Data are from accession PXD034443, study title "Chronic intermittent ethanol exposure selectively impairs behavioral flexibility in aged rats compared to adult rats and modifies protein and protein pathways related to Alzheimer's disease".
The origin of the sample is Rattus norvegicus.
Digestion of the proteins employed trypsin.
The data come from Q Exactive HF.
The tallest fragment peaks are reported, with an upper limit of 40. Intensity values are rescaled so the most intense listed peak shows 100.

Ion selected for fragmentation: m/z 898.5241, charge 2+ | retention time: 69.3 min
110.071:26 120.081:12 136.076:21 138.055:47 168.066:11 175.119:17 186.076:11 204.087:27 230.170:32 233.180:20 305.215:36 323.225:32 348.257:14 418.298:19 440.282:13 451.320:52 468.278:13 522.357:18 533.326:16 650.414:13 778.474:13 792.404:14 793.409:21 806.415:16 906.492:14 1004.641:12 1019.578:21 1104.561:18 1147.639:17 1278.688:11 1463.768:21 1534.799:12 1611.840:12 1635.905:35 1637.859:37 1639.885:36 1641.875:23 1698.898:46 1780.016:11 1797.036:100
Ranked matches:
  (+304.21)-LDSGDLLQQAK(+304.21), probability 0.99
Elemental formula: C66[13C]14H136N16[15N]4O25
Monoisotopic mass: 1795.0337 Da
Share of listed intensity explained: 21%
Backbone bonds with an ion: 7 of 10
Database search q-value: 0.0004
Residues the ladder does not order: S3-D5
Explained peaks: y1 (451.320); y2 (522.357); y3 (650.414); y4 (778.474); y6 (1004.641); b1 (418.298); b2 (533.326); b5 (792.404); cleaved tag (305.215)